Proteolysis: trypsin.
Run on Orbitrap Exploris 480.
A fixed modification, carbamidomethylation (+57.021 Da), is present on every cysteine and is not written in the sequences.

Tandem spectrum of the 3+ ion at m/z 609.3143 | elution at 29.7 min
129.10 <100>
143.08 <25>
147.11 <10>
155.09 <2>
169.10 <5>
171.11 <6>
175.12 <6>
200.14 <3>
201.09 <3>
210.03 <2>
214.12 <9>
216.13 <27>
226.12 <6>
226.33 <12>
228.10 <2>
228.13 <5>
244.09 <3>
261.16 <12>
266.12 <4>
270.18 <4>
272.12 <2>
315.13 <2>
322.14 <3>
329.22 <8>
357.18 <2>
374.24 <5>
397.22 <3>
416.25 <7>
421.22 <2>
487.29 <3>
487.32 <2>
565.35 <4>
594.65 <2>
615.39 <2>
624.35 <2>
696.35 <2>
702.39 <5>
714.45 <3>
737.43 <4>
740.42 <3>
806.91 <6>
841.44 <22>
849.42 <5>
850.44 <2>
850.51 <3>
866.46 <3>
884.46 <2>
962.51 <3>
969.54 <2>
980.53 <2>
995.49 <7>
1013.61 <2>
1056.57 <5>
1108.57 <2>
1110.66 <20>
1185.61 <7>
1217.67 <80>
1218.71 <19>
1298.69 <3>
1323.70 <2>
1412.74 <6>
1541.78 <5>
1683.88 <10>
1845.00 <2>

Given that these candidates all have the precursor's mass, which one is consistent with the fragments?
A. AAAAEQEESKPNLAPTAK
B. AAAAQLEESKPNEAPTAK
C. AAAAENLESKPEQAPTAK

AAAAENLESKPEQAPTAK, choice C.

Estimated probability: 99%
Ions assigned:
y1-H2O 129.10
b2 143.08
y1 147.11
y2-H2O 200.14
b3 214.12
int AAE 272.12
int AEN 315.13
int ENL 357.18
y4 416.25
y8++ 421.22
y5 487.29
y15++ 806.91
y8 841.44
y9 969.54
y10 1056.57
y11 1185.61
y12 1298.69
y13 1412.74
y14 1541.78